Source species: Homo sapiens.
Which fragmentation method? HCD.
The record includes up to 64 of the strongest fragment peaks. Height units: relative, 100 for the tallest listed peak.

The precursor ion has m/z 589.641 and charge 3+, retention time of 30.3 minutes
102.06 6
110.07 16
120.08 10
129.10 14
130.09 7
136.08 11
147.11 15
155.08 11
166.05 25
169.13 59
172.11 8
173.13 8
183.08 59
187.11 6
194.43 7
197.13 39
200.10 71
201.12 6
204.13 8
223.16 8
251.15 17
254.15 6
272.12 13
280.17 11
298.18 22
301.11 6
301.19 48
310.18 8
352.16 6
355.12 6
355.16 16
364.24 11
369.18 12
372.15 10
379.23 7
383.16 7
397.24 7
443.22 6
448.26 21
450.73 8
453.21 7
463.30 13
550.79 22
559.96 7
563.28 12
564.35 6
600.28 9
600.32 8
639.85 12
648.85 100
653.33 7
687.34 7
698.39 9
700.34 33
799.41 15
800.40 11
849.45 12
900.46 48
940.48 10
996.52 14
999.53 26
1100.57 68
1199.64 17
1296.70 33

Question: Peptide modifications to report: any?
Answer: Nope.

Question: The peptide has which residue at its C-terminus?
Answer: The residue is lysine (K).

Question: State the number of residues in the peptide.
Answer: 17 residues long.

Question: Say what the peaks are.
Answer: y1 (147.11); y2 (204.13); y3 (301.19); y4 (448.26); y5 (563.28); y6 (700.34); y7 (799.41); y8 (900.46); y8²⁺ (450.73); y9 (999.53); y10 (1100.57); y10²⁺ (550.79); y11 (1199.64); y11²⁺ (600.32); y12 (1296.70); y12²⁺ (648.85); y13²⁺ (698.39); b2 (200.10); b4 (372.15); y1-H2O (129.10); y1-NH3 (130.09); y2-NH3 (187.11); y12-H2O²⁺ (639.85); b2-NH3 (183.08); b4-NH3 (355.12); b5-H2O (453.21); b9-H2O (849.45); a2 (172.11); internal-PG (155.08); internal-VP-CO (169.13); internal-VT-CO (173.13); internal-VP (197.13); internal-VT (201.12); internal-GDV (272.12); internal-PVT-H2O (280.17); internal-PVT (298.18); internal-QGD (301.11); internal-VHD (352.16); internal-GDVP (369.18); internal-VPVT (397.24); imm(H) (110.07); imm(F) (120.08)

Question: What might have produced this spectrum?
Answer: AQGDVPVTVTVHDFPGK
Chance of being right: 0.99
Close rivals: -

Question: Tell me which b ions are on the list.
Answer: b2 and b4.

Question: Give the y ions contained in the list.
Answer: y1, y2, y3, y4, y5, y6, y7, y8, y9, y10, y11, y12 and y13.